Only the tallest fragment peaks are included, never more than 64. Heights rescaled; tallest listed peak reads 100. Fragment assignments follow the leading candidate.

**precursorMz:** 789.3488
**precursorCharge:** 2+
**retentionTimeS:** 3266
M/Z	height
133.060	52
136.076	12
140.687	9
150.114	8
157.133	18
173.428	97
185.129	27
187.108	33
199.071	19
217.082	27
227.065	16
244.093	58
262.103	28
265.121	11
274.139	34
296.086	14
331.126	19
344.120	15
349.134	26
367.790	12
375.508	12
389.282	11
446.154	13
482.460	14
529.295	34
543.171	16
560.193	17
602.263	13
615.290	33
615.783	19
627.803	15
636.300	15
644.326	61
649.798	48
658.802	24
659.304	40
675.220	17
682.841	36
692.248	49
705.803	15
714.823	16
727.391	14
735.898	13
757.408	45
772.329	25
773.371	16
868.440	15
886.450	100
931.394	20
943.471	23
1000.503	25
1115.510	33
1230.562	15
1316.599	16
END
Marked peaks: y1 = 133.060, a2 = 157.133, b2 = 185.129, int. SE-H2O = 199.071, int. SE = 217.082, y2-H2O = 244.093, y2 = 262.103, int. SK[Carboxymethyl] = 274.139, y3-H2O = 331.126, int. GGDN = 344.120, y3 = 349.134, y4-NH3 = 446.154, b5 = 529.295, y5-H2O = 560.193, b12^2+ = 615.290, b6 = 644.326, b13-H2O^2+ = 649.798, b13^2+ = 658.802, y7-NH3 = 675.220, y7 = 692.248, b7 = 757.408, b8-H2O = 868.440, b8 = 886.450, b9 = 943.471, b10 = 1000.503, b11 = 1115.510, b13 = 1316.599
Ranked matches:
  IASK[Carboxymethyl]ADLEGGDNSEN, probability 70%

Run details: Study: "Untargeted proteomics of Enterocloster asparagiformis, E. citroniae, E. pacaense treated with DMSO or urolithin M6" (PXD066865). Proteolytic enzyme: trypsin. The experiment used Orbitrap Fusion as its mass spectrometer.